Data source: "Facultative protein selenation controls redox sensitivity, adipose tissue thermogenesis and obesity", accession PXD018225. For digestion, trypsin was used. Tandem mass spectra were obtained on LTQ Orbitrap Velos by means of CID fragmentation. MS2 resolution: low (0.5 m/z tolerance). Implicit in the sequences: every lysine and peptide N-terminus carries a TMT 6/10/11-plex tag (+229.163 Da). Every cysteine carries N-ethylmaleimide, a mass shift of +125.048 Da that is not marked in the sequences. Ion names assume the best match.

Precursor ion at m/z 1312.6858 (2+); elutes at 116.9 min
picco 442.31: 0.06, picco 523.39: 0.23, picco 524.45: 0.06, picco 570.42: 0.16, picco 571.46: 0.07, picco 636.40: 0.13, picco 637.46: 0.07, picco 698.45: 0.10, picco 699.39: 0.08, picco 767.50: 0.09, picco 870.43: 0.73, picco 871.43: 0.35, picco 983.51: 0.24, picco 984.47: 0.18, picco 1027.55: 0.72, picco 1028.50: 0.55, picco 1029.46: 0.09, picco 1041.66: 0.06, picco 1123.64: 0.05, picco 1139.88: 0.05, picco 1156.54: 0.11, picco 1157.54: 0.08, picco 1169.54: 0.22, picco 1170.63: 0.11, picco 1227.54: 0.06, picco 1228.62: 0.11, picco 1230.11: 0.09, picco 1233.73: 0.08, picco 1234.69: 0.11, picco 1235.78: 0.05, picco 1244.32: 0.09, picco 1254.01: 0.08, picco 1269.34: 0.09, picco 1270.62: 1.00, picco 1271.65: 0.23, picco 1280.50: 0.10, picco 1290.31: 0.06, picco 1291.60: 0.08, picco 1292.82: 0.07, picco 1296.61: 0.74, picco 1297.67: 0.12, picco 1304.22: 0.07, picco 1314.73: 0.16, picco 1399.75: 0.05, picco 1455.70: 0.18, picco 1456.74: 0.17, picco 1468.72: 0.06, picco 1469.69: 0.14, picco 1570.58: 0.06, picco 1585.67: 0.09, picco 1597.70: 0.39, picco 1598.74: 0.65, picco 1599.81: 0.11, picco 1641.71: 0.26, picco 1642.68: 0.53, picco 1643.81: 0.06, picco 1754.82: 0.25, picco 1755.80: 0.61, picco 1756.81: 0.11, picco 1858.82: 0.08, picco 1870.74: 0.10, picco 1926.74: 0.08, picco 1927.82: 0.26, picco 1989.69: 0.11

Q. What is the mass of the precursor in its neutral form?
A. 2623.357 Da, the result of (m/z minus 1.00728) times 2.

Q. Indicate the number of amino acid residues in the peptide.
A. Peptide length = 18 residues.

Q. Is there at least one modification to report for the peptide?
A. No, nothing to report.

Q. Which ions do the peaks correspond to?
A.
mz,ion
523.39,y2
636.40,y3
767.50,y4
1027.55,y6
1156.54,y7
1227.54,y8
1455.70,y9
1641.71,y11
1754.82,y12
1926.74,y14
442.31,b2
570.42,b3
698.45,b4
870.43,b6
983.51,b7
1169.54,b9
1468.72,b11
1597.70,b12
524.45,y2 13C
571.46,b3 13C
637.46,y3 13C
871.43,b6 13C
984.47,b7 13C
1028.50,y6 13C
1157.54,y7 13C
1170.63,b9 13C
1456.74,y9 13C

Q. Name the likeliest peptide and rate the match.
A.
* VLQQGDIGECAEPYMIFK (near certain)

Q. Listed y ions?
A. y2, y3, y4, y6, y7, y8, y9, y11, y12 and y14.

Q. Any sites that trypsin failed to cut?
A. Count: 0.